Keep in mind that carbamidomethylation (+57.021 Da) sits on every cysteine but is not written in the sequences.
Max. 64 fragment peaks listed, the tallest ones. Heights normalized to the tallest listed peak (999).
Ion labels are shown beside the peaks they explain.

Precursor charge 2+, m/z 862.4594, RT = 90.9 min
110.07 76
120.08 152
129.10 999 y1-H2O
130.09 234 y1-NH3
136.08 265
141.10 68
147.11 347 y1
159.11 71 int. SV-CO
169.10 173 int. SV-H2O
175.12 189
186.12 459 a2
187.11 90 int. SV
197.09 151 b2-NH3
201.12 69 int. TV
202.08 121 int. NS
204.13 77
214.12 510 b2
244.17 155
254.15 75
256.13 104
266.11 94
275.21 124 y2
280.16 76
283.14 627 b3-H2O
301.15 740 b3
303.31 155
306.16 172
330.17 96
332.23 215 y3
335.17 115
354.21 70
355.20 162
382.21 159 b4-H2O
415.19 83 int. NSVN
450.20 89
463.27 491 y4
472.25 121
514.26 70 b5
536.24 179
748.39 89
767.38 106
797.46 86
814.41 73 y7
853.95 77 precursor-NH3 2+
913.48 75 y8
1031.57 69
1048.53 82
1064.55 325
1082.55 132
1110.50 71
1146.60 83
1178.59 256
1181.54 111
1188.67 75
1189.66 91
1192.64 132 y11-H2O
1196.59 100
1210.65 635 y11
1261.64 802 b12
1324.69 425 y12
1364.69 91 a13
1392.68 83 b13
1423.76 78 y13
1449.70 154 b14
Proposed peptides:
- VNSVNPTVVLTDMGKK with a sodium ion in place of a proton (+21.982 Da) (unlocalised) (90%)
Taxon: Mus musculus
Neutral mass: 1722.904 Da

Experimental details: The sample derives from Mus musculus. Sample details: strain: C57BL/6J; material: isolated lung alveolar type 2 cells; genotype: wild type (WT/CreERT). Proteolytic enzyme: trypsin. Note that the data were acquired on Q Exactive HF with HCD fragmentation.